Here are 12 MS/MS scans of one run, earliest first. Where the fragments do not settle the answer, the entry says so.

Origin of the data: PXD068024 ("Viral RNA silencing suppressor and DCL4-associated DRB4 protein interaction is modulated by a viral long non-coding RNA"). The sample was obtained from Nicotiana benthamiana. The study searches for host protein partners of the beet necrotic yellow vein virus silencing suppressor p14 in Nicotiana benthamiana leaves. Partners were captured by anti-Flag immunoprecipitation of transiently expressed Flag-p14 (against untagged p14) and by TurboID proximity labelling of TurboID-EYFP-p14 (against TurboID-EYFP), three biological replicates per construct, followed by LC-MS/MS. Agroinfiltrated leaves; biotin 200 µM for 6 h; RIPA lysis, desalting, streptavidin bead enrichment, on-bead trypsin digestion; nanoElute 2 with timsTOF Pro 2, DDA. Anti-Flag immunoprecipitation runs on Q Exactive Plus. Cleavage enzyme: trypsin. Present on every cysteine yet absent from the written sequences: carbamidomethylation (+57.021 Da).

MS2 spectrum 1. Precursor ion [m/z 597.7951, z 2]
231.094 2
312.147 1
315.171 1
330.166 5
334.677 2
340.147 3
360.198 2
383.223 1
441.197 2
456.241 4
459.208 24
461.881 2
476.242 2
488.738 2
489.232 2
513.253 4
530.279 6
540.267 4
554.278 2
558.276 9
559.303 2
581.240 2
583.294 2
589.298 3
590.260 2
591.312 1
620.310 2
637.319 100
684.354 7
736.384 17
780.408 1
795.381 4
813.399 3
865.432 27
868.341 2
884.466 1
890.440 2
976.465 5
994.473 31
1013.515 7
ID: SLEEVPKTEY [0.99]
Peak labels:
m/z 330.166: b3
m/z 441.197: b4-H2O
m/z 459.208: b4
m/z 488.738: y8-H2O++
m/z 489.232: y8-NH3++
m/z 530.279: a5
m/z 540.267: y4
m/z 554.278: y9++
m/z 558.276: b5
m/z 637.319: y5
m/z 736.384: y6
m/z 865.432: y7
m/z 884.466: b8
m/z 976.465: y8-H2O
m/z 994.473: y8
m/z 1013.515: b9

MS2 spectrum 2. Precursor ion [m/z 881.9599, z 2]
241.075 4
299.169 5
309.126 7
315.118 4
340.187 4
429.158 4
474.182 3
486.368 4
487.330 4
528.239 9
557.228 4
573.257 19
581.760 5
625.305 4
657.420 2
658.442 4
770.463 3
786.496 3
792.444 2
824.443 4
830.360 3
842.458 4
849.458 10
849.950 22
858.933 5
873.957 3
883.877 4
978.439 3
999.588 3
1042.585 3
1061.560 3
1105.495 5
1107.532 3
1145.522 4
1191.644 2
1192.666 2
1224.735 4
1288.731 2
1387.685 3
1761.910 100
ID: DTQEVKM(ox)EQGLQVIK with an M+1 precursor [0.70] or none of these [0.30]
Peak labels:
m/z 474.182: b4
m/z 487.330: y4
m/z 573.257: b5
m/z 581.760: b10++
m/z 657.420: y6
m/z 830.360: b7-H2O
m/z 849.458: precursor-CH4SO++
m/z 1061.560: y9
m/z 1105.495: b9
m/z 1224.735: y11-CH4SO
m/z 1288.731: y11
m/z 1761.910: precursor

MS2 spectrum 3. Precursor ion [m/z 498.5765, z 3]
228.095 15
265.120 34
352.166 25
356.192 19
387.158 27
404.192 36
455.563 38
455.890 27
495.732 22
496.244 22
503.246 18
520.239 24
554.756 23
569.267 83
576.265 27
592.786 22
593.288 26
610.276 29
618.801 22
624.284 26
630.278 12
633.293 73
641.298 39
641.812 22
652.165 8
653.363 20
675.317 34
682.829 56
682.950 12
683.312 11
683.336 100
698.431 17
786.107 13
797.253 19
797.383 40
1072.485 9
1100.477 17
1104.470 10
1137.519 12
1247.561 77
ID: GAVQFFM(ox)KEYEK with an M+1 precursor [0.80] or none of these [0.20]
Peak labels:
m/z 356.192: b4
m/z 495.732: y7++
m/z 569.267: y8++
m/z 624.284: y9-H2O++
m/z 633.293: y9++
m/z 682.829: y10++
m/z 683.336: y10++ isotope
m/z 1137.519: y8
m/z 1247.561: y9-H2O

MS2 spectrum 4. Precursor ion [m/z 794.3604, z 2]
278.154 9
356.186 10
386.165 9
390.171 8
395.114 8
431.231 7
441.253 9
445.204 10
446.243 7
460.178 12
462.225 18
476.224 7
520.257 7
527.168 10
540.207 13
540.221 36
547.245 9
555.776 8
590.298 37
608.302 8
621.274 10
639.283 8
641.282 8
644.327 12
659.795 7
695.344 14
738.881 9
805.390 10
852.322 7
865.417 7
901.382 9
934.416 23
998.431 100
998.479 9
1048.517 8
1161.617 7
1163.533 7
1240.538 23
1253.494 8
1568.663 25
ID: AYLNQPDFVN(deam)M(ox)MK [0.85] or AYLNQPDFVN(deam)MM(ox)K [0.10]
Positional isomers that this scan does not fully resolve.
Peak labels for the first candidate:
m/z 278.154: y2
m/z 445.204: b4-NH3
m/z 540.221: y4
m/z 590.298: b5
m/z 639.283: y5
m/z 901.382: y7
m/z 998.431: y8
m/z 1048.517: b9
m/z 1163.533: b10
m/z 1240.538: y10

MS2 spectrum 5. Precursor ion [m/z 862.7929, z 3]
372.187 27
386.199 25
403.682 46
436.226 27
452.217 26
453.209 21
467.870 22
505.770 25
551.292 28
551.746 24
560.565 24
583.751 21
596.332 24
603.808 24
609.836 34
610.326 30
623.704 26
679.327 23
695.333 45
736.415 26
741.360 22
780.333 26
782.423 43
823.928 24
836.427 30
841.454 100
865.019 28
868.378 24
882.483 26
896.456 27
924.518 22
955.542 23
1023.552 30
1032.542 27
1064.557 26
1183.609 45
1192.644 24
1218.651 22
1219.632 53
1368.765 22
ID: VSSIAEQHGIPVIADGGISNSGHIVK with an M+1 precursor [0.60] or none of these [0.40]
Peak labels:
m/z 372.187: internal GISN
m/z 551.292: b11-H2O++
m/z 609.836: b12++
m/z 736.415: y7-H2O
m/z 782.423: y16++
m/z 841.454: y8
m/z 1064.557: y21++
m/z 1183.609: y12
m/z 1218.651: b12

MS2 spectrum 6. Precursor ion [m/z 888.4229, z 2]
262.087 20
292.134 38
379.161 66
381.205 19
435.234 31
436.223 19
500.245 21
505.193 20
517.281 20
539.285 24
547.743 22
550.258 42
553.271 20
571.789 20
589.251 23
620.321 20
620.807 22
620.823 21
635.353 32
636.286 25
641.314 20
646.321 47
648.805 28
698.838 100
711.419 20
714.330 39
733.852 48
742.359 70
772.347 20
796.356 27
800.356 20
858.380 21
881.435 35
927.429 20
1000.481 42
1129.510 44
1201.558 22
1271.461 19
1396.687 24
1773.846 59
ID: YQSPVAEISSYDYPR with an M+1 precursor [0.99]
Peak labels:
m/z 292.134: b2
m/z 379.161: b3
m/z 435.234: y3
m/z 550.258: y4
m/z 641.314: y11-H2O++
m/z 646.321: b6
m/z 698.838: y12++
m/z 733.852: y13-NH3++
m/z 742.359: y13++
m/z 800.356: y6
m/z 1000.481: y8
m/z 1129.510: y9
m/z 1396.687: y12

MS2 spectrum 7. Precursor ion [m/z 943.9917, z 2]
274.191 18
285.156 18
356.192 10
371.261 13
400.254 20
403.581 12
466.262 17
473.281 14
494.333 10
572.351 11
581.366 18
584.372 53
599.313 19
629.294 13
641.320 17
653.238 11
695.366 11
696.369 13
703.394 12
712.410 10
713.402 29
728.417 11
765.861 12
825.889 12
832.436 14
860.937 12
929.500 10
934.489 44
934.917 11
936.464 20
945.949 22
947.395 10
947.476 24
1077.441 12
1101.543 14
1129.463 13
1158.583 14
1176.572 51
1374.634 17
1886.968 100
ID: LIATLSEGGDDETPLQVK with an M+1 precursor [0.45] or LLATLSEGGDDETPLQVK with an M+1 precursor [0.45]
I/L variants: identical fragment masses.
Peak labels for the first candidate:
m/z 494.333: b5-H2O
m/z 581.366: b6-H2O
m/z 584.372: y5
m/z 728.417: b7
m/z 929.500: y8
m/z 934.489: precursor-H2O++
m/z 1101.543: y10
m/z 1158.583: y11
m/z 1374.634: y13

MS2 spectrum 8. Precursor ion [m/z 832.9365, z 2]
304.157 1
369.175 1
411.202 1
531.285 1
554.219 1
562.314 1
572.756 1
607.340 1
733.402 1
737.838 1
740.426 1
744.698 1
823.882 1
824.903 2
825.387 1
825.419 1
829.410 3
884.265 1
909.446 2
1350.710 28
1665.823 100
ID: EALPPVEVPAAEQWK with an M+1 precursor [0.45] or none of these [0.55]
Peak labels:
m/z 369.175: internal PAAE
m/z 607.340: b6
m/z 829.410: y7
m/z 1350.710: y12

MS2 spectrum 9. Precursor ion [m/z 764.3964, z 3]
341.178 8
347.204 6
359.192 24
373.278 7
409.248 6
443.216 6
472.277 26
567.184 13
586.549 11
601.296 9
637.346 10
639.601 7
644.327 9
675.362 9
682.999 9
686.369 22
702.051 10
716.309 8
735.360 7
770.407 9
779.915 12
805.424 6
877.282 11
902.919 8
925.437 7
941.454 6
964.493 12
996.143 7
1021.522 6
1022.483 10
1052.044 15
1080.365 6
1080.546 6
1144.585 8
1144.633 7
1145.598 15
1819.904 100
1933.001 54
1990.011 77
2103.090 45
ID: STLGIFDADVKPVGTDGISVDGK [0.90]
Peak labels:
m/z 341.178: b4-H2O
m/z 359.192: b4
m/z 472.277: b5
m/z 675.362: y7
m/z 686.369: y14++
m/z 770.407: y16-H2O++
m/z 1052.044: y21++
m/z 1144.585: y12
m/z 1819.904: y18
m/z 1933.001: y19
m/z 1990.011: y20
m/z 2103.090: y21

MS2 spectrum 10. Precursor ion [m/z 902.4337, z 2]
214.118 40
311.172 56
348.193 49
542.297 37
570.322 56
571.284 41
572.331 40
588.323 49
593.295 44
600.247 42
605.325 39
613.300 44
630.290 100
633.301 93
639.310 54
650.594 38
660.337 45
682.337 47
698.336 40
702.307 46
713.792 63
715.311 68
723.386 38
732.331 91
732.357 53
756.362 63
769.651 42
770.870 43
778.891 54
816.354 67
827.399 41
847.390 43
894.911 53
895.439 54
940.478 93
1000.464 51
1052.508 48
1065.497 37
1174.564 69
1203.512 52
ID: Q(deam)VQCISFIAYKPEGY [0.30] or QVQ(deam)CISFIAYKPEGY [0.30] or QVQCISFIAYKPEGY with an M+1 precursor [0.10] or none of these [0.30]
Peak labels for the first candidate:
m/z 593.295: y5
m/z 630.290: b5
m/z 756.362: y6
m/z 827.399: y7
m/z 940.478: y8
m/z 1174.564: y10

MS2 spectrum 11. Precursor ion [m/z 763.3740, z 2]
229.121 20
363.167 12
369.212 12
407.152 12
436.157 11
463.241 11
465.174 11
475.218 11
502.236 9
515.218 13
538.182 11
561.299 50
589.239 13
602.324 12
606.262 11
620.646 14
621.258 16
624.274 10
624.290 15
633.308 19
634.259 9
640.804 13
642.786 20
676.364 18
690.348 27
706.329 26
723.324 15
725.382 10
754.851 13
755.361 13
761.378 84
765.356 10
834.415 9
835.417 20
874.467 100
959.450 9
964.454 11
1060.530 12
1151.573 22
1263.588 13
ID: LMENYLAEIASDR with an M+1 precursor [0.99]
Peak labels:
m/z 561.299: y5
m/z 634.259: b5-NH3
m/z 640.804: y11++
m/z 690.348: y6
m/z 706.329: y12++
m/z 761.378: y7
m/z 835.417: b7
m/z 874.467: y8
m/z 964.454: b8
m/z 1151.573: y10
m/z 1263.588: y11-NH3

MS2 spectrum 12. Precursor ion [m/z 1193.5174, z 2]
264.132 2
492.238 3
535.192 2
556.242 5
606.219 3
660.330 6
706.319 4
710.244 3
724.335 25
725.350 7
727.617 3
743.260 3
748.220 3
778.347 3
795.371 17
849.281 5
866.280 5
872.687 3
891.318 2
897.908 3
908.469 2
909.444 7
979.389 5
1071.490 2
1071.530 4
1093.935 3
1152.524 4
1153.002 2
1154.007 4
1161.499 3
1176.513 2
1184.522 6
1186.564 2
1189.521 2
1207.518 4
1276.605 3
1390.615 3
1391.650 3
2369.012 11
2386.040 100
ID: QYNM(ox)DNTLDGFYIAPSFMDK [0.90]
Peak labels:
m/z 264.132: a2
m/z 535.192: b4-H2O
m/z 706.319: y6-H2O
m/z 724.335: y6
m/z 778.347: y7-NH3
m/z 795.371: y7
m/z 908.469: y8
m/z 979.389: b8-NH3
m/z 1071.530: y9
m/z 1184.522: precursor-H2O++
m/z 1390.615: y12
m/z 2386.040: precursor